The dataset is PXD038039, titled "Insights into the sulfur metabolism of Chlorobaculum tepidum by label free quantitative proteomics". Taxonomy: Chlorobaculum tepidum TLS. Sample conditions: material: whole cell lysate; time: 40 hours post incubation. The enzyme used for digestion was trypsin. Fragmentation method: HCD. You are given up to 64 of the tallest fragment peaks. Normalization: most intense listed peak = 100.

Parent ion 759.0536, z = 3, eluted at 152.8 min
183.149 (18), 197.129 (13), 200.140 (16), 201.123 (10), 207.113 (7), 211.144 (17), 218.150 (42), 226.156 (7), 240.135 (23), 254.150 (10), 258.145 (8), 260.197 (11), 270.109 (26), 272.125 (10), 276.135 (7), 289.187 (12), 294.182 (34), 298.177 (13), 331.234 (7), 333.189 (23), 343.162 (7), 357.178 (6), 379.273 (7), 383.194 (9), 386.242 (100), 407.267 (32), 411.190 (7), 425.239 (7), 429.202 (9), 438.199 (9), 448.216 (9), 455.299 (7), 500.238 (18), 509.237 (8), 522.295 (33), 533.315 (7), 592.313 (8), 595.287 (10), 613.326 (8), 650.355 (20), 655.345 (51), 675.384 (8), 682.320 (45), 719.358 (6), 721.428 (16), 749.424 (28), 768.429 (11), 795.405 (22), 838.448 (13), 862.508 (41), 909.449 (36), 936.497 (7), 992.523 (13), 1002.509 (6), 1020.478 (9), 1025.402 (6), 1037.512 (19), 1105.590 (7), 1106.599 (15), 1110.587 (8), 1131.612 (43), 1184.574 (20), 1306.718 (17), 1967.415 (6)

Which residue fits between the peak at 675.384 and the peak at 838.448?
Peak-to-peak difference 163.064; matches tyrosine (Y), residue mass 163.063.

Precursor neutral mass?
With 1.00728 as the proton mass, (m/z − 1.00728) × 3 = 2274.139 Da.

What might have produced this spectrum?
GYKLAAAYPGVFQNLSFDSAR
Certainty: 99%
Could also be: none

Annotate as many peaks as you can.
254.150 is int(PGV), 333.189 is y3, 448.216 is y4, 533.315 is b5, 595.287 is y5, 675.384 is b7, 682.320 is y6, 719.358 is y13²⁺, 795.405 is y7, 838.448 is b8, 909.449 is y8, 992.523 is b10, 1020.478 is y9-NH3, 1037.512 is y9, 1184.574 is y10

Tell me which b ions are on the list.
b5, b7, b8 and b10.

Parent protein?
ATP synthase gamma chain (atpG, Q8KAW9), residues 134 to 154.

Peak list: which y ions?
y3, y4, y5, y6, y7, y8, y9, y10 and y13.